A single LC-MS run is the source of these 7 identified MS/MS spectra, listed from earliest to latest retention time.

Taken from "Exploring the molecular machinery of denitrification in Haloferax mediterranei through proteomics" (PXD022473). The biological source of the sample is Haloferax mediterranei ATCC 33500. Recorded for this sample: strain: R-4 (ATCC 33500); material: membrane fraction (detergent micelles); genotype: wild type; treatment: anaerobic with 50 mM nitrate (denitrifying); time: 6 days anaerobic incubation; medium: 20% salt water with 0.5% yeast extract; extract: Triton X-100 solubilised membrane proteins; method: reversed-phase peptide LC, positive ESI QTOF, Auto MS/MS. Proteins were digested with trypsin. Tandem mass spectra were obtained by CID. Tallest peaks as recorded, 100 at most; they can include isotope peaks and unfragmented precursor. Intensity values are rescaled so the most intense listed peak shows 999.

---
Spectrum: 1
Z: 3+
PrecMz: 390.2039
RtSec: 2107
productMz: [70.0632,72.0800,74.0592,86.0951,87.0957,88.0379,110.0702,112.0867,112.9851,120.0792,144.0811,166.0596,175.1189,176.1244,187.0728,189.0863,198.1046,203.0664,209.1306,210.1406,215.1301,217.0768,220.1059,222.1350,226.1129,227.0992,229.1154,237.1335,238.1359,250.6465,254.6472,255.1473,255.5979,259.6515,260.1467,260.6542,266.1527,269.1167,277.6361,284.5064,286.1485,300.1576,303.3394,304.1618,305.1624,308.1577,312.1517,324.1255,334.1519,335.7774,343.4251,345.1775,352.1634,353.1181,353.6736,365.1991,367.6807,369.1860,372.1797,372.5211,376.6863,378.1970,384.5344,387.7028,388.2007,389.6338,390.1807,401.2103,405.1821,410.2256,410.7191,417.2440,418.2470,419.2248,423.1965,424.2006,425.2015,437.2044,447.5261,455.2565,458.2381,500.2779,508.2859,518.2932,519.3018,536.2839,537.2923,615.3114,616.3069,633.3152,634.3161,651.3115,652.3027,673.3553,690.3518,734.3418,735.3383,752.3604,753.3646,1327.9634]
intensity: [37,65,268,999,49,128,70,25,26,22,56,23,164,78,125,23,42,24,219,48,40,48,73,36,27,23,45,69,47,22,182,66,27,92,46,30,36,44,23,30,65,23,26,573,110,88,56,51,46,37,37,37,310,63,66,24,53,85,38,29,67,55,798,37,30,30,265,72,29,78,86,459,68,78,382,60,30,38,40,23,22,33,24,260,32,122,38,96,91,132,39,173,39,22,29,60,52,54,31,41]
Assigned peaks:
175.12	y1+
304.16	y2+
417.24	y3+
209.13	y3++
518.29	y4+
259.65	y4++
633.32	y5+
237.13	b2+
352.16	b3+
423.20	b4+
536.28	b5+
651.31	b6+
752.36	b7+
376.69	b7++
286.15	y2-H2O+
500.28	y4-H2O+
250.65	y4-H2O++
615.31	y5-H2O+
616.31	y5-NH3+
308.16	y5-H2O++
365.20	y6-NH3++
334.15	b3-H2O+
405.18	b4-H2O+
734.34	b7-H2O+
367.68	b7-H2O++
508.29	a5+
384.53	parent-NH3+++
187.07	internal DA
300.16	internal DAL
72.08	immonium V
74.06	immonium T
86.10	immonium L/I
110.07	immonium H
112.09	immonium R-NH3
305.16	y2+ M+1
418.25	y3+ M+1
424.20	b4+ M+1
425.20	b4+ M+2
537.29	b5+ M+1
634.32	y5+ M+1
735.34	b7-H2O+ M+1
753.36	b7+ M+1
Top candidate: VHDALDTIER
Match probability: 0.99

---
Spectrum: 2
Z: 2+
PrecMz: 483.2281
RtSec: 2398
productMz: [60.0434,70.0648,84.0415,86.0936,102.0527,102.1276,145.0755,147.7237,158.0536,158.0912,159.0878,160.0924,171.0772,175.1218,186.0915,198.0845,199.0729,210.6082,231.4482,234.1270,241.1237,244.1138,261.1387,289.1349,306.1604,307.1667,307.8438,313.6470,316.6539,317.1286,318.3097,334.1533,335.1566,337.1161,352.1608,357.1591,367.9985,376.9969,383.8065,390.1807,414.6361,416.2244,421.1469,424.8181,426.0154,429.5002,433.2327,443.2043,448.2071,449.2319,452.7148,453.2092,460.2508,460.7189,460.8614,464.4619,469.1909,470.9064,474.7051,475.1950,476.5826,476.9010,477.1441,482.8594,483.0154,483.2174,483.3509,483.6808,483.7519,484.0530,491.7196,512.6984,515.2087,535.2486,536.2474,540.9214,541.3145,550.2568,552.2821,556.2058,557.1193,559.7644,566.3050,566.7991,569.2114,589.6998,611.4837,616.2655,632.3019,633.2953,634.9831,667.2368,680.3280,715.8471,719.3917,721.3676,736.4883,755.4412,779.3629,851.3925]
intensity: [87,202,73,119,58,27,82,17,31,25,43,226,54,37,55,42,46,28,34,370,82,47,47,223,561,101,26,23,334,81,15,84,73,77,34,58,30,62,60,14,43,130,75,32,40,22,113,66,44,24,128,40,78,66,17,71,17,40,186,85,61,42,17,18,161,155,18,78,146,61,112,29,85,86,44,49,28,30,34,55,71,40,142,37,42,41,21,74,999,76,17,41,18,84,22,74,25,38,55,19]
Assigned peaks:
175.12	y1+
448.21	y4+
535.25	y5+
632.30	y6+
316.65	y6++
779.36	y7+
390.18	y7++
334.15	b2+
158.09	y1-NH3+
306.16	a2+
474.71	parent-NH3++
60.04	immonium S
70.06	immonium P
307.17	a2+ M+1
536.25	y5+ M+1
Top candidate: WFPSESGR
Match probability: 0.95

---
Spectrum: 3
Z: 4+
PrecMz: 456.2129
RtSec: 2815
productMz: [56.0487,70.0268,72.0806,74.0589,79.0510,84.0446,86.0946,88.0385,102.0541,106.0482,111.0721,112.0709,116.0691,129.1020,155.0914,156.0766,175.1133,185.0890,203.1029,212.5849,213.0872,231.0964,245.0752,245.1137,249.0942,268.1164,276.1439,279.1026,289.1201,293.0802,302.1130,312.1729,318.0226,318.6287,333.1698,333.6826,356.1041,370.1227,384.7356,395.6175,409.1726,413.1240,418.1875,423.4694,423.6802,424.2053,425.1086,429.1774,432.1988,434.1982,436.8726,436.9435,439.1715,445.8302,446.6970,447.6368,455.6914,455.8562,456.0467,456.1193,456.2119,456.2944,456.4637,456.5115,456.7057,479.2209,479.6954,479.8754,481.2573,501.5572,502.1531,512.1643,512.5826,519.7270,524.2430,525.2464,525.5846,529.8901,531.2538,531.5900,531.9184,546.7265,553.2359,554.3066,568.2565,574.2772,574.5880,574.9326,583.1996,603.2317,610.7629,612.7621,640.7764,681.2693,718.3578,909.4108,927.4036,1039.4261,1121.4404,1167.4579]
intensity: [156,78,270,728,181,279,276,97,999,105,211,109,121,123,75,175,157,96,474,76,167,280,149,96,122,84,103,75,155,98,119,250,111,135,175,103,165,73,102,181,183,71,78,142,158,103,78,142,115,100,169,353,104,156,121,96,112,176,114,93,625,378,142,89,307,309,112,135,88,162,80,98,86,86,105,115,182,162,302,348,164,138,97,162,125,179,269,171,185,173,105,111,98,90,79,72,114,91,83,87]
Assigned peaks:
312.17	y2+
554.31	y4+
927.40	y7+
479.22	y11+++
531.25	y13+++
231.10	b2+
524.24	b5+
333.17	y5-H2O++
909.41	y7-H2O+
640.78	y10-H2O++
213.09	b2-H2O+
74.06	a1+
203.10	a2+
456.21	parent++++
72.08	immonium V
84.04	immonium E-H2O
86.09	immonium L/I
88.04	immonium D
102.05	immonium E
456.46	parent++++ M+1
531.59	y13+++ M+1
Top candidate: TEGVHEEIEDELEHR
Match probability: 0.99

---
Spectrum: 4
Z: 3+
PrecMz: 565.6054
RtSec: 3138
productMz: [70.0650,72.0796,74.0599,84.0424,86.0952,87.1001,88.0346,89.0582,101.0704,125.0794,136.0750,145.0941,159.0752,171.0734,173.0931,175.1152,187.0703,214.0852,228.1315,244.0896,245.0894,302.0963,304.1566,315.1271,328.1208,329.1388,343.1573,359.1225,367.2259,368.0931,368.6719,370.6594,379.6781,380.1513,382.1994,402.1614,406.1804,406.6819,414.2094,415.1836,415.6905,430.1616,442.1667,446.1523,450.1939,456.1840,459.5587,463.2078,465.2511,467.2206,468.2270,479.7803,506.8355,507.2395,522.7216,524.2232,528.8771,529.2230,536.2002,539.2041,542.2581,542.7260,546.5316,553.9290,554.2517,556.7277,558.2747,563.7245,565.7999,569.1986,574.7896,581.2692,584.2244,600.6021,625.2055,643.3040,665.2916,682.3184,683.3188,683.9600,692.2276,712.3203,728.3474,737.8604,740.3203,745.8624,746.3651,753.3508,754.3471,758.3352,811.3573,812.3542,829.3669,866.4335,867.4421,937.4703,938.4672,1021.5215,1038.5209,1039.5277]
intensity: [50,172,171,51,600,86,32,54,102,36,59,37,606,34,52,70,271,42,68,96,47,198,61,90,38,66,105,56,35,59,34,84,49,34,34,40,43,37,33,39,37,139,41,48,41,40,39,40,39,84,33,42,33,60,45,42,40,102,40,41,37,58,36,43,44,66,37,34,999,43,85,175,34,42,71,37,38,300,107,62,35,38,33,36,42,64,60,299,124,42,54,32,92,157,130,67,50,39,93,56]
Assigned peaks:
175.12	y1+
304.16	y2+
467.22	y3+
581.27	y4+
682.32	y5+
753.35	y6+
866.43	y7+
937.47	y8+
1038.52	y9+
187.07	b2+
302.10	b3+
359.12	b4+
430.16	b5+
529.22	b6+
758.34	b8+
829.37	b9+
450.19	y3-NH3+
665.29	y5-NH3+
368.67	y6-NH3++
574.79	y10-H2O++
745.86	y14-H2O++
740.32	b8-H2O+
811.36	b9-H2O+
159.08	a2+
402.16	a5+
173.09	internal TA
228.13	internal VQ
315.13	internal ADGA
72.08	immonium V
74.06	immonium T
86.10	immonium L/I
101.07	immonium Q
136.08	immonium Y
87.10	immonium L/I M+1
468.23	y3+ M+1
683.32	y5+ M+1
746.37	y14-H2O++ M+1
812.35	b9-H2O+ M+1
867.44	y7+ M+1
938.47	y8+ M+1
1039.53	y9+ M+1
Top candidate: DADGAVQTALATNYER
Match probability: 0.99

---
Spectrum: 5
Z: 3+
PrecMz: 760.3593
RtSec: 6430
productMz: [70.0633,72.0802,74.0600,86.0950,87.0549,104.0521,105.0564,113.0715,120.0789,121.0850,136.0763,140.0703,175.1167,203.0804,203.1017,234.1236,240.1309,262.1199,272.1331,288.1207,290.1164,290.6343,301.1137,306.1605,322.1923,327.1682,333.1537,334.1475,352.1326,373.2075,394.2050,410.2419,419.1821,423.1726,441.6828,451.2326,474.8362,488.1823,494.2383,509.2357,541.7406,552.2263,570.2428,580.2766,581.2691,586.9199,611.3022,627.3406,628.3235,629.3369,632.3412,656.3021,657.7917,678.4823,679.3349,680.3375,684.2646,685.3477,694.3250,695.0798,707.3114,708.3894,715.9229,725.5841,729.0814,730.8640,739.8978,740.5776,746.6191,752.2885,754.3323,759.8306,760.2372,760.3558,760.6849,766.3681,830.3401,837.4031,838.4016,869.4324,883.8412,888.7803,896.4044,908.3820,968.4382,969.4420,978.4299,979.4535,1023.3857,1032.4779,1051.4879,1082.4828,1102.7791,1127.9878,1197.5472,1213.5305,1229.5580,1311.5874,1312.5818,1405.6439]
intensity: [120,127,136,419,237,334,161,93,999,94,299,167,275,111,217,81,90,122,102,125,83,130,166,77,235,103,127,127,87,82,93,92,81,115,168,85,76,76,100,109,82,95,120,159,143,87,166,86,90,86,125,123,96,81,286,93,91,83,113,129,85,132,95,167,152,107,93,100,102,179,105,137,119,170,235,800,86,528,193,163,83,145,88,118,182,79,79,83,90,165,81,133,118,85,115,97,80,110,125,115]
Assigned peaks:
175.12	y1+
322.19	y2+
451.23	y3+
580.28	y4+
290.63	y4++
679.33	y5+
766.37	y6+
837.40	y7+
968.44	y8+
1082.48	y9+
541.74	y9++
1229.56	y10+
288.12	b3+
628.32	b6+
685.35	b7+
979.45	b9+
1197.55	b11+
1311.59	b12+
707.31	y12-H2O++
611.30	b6-NH3+
1032.48	b10-H2O+
74.06	a1+
203.10	a2+
754.33	parent-H2O+++
290.12	internal MAS
333.15	internal AFN
352.13	internal GYM
72.08	immonium V
86.10	immonium L/I
87.05	immonium N
104.05	immonium M
120.08	immonium F
136.08	immonium Y
680.34	y5+ M+1
838.40	y7+ M+1
969.44	y8+ M+1
1312.58	b12+ M+1
Top candidate: TEGINIGYMAFNMASVEEFR
Match probability: 0.99

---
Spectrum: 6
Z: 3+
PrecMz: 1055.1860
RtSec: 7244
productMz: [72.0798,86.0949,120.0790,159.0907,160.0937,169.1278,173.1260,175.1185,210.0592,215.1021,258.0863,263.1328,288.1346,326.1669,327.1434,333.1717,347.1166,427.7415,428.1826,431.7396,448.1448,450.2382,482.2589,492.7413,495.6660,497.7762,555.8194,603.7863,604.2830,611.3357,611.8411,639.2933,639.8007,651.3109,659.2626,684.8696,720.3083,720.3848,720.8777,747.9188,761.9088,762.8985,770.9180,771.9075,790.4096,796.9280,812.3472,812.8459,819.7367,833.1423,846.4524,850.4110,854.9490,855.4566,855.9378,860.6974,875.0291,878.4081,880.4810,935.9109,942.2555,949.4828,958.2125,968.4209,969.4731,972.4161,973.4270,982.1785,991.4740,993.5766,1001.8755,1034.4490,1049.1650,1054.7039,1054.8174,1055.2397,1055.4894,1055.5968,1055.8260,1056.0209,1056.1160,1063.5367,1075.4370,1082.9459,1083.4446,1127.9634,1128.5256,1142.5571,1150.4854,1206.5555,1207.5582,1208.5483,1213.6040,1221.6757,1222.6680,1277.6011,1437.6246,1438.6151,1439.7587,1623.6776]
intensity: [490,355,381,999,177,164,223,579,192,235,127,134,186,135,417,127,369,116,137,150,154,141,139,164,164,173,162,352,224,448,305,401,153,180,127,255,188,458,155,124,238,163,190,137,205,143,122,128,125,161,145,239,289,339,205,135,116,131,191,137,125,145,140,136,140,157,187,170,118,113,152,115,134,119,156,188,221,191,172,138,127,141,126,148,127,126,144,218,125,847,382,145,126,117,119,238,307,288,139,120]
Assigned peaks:
175.12	y1+
651.31	y5+
850.41	y7+
949.48	y8+
1206.56	y10+
603.79	y10++
1277.60	y11+
639.29	y11++
1437.62	y12+
1623.68	y13+
812.35	y13++
482.26	b5+
880.48	b9+
993.58	b10+
1221.68	b12+
1439.76	b14+
1142.56	y10-CH4SO+
1213.60	y11-CH4SO+
1049.17	parent-H2O+++
72.08	immonium V
86.09	immonium L/I
120.08	immonium F
159.09	immonium W
160.09	immonium W M+1
604.28	y10++ M+1
639.80	y11++ M+1
812.85	y13++ M+1
1207.56	y10+ M+1
Top candidate: VPVEGTPTVLDLFATWC[Carbamidomethyl]APC[Carbamidomethyl]VAQM[Oxidation]ESLR
Match probability: 0.99

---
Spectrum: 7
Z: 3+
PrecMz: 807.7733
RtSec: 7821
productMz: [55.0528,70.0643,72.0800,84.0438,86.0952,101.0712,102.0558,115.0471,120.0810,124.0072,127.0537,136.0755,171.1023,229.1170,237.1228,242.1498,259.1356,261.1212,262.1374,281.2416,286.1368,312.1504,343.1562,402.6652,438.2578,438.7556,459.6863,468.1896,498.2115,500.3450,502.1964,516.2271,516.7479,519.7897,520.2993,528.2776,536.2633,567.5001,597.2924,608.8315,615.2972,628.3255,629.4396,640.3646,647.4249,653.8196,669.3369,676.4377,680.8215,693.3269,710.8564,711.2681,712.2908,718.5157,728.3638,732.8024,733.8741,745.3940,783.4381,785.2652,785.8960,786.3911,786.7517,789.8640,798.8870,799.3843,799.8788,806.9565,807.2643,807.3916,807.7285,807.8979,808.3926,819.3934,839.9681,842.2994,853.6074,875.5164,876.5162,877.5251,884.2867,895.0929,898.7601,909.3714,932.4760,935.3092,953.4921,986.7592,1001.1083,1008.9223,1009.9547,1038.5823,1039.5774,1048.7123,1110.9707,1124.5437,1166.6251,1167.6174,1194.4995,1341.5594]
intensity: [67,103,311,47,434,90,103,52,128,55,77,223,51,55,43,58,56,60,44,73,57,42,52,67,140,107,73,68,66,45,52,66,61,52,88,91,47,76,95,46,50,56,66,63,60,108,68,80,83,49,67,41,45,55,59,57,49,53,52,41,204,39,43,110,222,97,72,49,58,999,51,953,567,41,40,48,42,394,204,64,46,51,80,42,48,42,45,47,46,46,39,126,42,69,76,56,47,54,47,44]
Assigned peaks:
500.35	y4+
647.42	y5+
875.52	y7+
438.26	y7++
1038.58	y8+
519.79	y8++
1166.63	y9+
640.36	y10++
783.44	y13++
286.14	b3+
516.23	b5+
615.30	b6+
498.21	b5-H2O+
597.29	b6-H2O+
1124.54	b11-H2O+
70.06	immonium P
72.08	immonium V
84.04	immonium E-H2O
86.10	immonium L/I
101.07	immonium Q
102.06	immonium E
120.08	immonium F
136.08	immonium Y
438.76	y7++ M+1
876.52	y7+ M+1
877.53	y7+ M+2
1039.58	y8+ M+1
Top candidate: GDLETVLQNTALQYPMFLVLR
Match probability: 0.90